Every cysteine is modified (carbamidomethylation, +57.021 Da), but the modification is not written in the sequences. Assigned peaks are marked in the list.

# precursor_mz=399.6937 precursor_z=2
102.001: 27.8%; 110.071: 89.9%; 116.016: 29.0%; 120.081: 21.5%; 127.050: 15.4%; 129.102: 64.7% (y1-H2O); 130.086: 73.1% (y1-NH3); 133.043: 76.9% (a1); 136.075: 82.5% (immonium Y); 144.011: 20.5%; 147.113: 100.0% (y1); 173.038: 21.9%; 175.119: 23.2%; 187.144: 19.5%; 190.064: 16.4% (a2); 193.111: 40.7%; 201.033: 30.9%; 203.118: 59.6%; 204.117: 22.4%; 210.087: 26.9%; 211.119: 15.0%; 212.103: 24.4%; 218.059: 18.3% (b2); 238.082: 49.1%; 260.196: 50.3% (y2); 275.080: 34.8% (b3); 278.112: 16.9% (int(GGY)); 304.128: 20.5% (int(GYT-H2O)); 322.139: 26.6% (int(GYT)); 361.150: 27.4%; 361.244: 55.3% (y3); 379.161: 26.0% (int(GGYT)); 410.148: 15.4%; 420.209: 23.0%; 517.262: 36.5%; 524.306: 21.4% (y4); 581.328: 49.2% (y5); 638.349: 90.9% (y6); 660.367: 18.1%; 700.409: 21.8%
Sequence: CGGYTLK (confident, 99%)
Molecular formula: C34H55N9O11S; Theoretical neutral mass: 797.3742 Da; Precursor error: -1.7 ppm; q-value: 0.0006; Observed mass: 797.373 Da; Stretches of unproven order: none

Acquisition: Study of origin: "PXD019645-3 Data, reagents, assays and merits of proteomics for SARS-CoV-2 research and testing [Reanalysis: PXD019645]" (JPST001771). Recorded for this sample: material: cells. The digesting enzyme was trypsin. Instrument = Orbitrap Fusion Lumos.